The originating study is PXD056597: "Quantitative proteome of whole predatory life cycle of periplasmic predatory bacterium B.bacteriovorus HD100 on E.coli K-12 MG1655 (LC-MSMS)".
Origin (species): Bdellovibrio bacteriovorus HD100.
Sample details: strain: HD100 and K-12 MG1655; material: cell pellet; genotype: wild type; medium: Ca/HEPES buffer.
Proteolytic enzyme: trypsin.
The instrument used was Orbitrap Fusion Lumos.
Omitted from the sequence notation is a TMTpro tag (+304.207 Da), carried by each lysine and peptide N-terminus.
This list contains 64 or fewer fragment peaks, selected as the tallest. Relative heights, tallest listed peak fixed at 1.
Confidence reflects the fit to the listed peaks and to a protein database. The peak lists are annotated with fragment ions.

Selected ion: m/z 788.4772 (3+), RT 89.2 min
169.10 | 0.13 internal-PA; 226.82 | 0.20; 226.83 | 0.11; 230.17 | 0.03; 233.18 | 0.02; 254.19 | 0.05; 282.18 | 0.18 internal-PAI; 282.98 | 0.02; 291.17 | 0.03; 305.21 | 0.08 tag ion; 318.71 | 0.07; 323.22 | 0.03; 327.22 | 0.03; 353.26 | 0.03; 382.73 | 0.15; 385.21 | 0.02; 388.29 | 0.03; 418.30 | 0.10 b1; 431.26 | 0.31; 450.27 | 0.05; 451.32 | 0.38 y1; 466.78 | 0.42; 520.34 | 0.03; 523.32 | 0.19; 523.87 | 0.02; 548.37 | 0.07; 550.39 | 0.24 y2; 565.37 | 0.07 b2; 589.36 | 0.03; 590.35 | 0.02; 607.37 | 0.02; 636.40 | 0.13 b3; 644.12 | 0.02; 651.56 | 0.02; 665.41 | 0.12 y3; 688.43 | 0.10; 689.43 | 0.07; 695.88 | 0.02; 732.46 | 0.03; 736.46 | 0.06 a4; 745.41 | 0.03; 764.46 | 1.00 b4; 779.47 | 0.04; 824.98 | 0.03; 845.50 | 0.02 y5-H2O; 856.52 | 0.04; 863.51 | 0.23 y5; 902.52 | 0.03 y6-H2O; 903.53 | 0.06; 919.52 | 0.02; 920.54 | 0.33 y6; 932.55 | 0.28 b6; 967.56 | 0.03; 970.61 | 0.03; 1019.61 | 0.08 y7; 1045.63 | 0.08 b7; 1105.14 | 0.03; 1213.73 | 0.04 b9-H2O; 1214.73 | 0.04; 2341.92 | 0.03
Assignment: IFAQPAIVSLVGPTDVK - firm, 99%
Mods: only the fixed ones
Chemical formula: C98[13C]14H185N21[15N]4O29
Backbone bonds with an ion: 12 of 16
Taxon: Bdellovibrio bacteriovorus
Neutral mass: 2362.410 Da
Stretches of unproven order: P5-A6, V8-L10, P13-T14